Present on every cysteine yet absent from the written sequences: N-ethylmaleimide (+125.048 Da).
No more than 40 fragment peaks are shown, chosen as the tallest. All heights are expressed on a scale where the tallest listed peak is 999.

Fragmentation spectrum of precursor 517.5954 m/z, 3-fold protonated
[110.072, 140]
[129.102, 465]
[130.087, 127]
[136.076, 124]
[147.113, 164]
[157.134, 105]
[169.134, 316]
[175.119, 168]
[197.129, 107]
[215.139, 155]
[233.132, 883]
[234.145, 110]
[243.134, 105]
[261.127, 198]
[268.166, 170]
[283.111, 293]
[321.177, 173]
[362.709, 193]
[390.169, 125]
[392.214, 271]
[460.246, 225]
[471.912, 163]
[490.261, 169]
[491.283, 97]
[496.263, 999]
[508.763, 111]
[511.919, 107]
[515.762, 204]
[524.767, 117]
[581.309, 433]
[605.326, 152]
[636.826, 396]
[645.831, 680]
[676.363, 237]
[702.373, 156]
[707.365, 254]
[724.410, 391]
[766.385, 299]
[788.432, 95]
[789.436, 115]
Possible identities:
  M[+15.9949]IELEDKANVASSK, probability 99%
PTMs: oxidation on M1 | Calculated mass: 1549.7658 Da | Bond coverage: 12 of 13 | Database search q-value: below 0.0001 | Protein's organism: Drosophila melanogaster | Stretches of unproven order: D6-K7
Identified fragments:
  129.10 y1-H2O
  130.09 y1-NH3
  147.11 y1
  197.13 b2-CH4SO
  215.14 IE-CO internal
  233.13 a2
  234.15 y2
  243.13 IE internal
  261.13 b2
  321.18 y3
  390.17 b3
  392.21 y4
  460.25 y9²⁺
  491.28 y5
  496.26 p-CH4SO³⁺
  511.92 p-NH3³⁺
  515.76 y10-H2O²⁺
  524.77 y10²⁺
  581.31 y11²⁺
  605.33 y6
  636.83 y12-H2O²⁺
  645.83 y12²⁺
  676.36 y7
  702.37 y13²⁺

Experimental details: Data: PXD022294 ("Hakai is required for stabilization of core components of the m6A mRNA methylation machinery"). Source species: Drosophila melanogaster. The proteins underwent trypsin digestion. For these measurements the instrument was Q Exactive Plus and fragmentation was done by HCD.